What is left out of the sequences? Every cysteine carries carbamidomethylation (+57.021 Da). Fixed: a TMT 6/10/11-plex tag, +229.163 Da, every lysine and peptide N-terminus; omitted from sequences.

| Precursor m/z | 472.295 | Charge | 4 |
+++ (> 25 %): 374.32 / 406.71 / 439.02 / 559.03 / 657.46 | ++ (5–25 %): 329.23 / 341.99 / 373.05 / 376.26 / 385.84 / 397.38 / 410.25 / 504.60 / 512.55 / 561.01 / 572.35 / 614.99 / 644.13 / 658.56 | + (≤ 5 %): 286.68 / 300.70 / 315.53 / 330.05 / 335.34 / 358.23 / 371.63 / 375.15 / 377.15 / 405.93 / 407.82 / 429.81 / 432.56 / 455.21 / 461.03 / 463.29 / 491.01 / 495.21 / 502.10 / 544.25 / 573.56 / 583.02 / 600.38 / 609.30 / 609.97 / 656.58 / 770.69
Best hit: GALEGLPRPPPPVK - 0.99
Chemical formula: C82[13C]8H150N20[15N]2O21
Calculated mass: 1885.1555 Da
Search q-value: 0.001
Source protein: Xaa-Arg dipeptidase (PM20D2, Q8IYS1)
Taxon: Homo sapiens
Fragment annotation:
mz,ion
559.03,y8++
657.46,b5+
572.35,y3+
376.26,y1+
561.01,b9++
512.55,b8++
373.05,y8+++
385.84,b6++
658.56,b5+ 13C
644.13,y10++
377.15,y1+ 13C
609.30,b10++

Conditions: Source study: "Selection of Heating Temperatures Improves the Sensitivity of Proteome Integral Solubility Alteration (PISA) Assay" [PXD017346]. The sample was prepared from Homo sapiens. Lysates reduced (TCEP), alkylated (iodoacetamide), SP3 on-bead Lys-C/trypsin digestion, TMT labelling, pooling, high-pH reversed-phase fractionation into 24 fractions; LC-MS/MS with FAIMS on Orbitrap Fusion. The proteins had been digested by trypsin. Fragmentation by CID; spectra measured on Orbitrap Fusion. The fragment scans are low resolution (about ±0.5 m/z).